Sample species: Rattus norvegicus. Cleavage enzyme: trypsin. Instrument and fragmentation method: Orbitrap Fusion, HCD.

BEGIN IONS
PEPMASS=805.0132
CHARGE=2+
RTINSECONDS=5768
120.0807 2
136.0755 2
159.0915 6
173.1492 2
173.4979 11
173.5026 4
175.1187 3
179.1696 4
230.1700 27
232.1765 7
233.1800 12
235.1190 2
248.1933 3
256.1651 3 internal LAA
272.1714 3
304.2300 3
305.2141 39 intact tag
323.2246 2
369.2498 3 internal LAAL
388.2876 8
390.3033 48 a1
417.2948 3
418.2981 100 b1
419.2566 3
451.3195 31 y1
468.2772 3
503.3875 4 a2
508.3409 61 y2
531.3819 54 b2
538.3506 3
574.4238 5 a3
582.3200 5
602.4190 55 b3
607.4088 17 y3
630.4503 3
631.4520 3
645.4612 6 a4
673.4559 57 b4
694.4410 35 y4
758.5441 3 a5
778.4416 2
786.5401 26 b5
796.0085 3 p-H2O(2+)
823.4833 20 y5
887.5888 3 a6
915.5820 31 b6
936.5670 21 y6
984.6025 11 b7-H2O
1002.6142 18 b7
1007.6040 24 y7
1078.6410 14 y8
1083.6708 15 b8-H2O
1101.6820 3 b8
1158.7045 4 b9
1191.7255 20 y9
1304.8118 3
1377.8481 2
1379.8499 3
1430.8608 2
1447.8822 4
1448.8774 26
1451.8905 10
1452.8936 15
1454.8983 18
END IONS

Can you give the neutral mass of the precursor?
1608.012 Da, where the mass equals 2 times (m/z − 1.00728).

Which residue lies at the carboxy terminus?
Lysine, i.e. K.

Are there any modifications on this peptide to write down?
Yes. Reportable: a TMTpro tag on the N-terminus and a TMTpro tag on K10.

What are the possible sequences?
(+304.21)-ILAALESVGK(+304.21), high, 99%

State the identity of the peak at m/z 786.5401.
That's b5 at m/z 786.5401, in other words the first 5 residues (ILAAL), charge 1+.

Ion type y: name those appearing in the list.
y1, y2, y3, y4, y5, y6, y7, y8 and y9.

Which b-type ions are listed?
b1, b2, b3, b4, b5, b6, b7, b8 and b9.

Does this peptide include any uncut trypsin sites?
No site was missed.